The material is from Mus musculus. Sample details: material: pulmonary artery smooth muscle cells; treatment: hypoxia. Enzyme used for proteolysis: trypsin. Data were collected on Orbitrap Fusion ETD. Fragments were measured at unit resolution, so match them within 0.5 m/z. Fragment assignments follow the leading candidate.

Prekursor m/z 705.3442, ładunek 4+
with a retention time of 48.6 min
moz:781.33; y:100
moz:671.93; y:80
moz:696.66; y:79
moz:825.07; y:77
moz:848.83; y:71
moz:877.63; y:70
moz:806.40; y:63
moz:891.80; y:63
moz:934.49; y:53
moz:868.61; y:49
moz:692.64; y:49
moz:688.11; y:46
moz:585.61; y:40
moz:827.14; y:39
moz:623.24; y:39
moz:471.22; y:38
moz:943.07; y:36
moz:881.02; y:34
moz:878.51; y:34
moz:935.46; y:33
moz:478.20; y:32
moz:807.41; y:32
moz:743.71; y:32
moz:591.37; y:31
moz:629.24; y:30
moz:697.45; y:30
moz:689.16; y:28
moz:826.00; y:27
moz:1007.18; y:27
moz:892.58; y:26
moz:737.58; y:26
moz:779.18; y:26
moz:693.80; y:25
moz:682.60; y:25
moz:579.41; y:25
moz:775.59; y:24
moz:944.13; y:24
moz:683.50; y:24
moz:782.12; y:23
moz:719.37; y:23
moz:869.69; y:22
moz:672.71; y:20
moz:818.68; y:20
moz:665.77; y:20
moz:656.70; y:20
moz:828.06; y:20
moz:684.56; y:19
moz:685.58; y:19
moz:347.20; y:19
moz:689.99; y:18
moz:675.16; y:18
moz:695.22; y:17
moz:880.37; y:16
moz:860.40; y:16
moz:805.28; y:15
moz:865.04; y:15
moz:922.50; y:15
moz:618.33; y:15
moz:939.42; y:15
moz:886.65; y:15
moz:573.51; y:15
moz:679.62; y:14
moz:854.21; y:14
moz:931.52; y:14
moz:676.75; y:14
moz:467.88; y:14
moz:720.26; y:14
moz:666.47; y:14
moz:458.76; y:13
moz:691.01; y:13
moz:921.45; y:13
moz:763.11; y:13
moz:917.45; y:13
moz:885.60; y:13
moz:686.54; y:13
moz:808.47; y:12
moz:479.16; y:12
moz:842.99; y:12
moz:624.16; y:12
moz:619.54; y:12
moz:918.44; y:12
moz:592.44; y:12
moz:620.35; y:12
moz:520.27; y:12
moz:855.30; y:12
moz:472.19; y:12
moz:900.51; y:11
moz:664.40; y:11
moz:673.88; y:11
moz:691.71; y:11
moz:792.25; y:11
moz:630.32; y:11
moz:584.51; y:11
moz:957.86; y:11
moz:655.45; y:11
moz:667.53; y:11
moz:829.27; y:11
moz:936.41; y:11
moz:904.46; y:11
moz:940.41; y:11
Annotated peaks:
- 781.33: b20^3
- 671.93: b17^3
- 825.07: b21^3
- 877.63: b15^2
- 806.40: y7
- 934.49: y8
- 585.61: b15^3
- 827.14: b14^2
- 943.07: b16^2
- 935.46: y8 isotope
- 478.20: y4
- 807.41: y7 isotope
- 591.37: y5
- 629.24: b16^3
- 1007.18: b17^2
- 579.41: b5
- 719.37: y6
- 347.20: y3
- 720.26: y6 isotope
- 885.60: y15^2
- 479.16: y4 isotope
- 592.44: y5 isotope
ID: EKHLAAENRLTEMETMQSQLMAEK
P(correct): 99%
PTMs: none
Theoretical neutral mass: 2817.3459 Da
Share of listed intensity explained: 35%
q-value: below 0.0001
Species: Mus musculus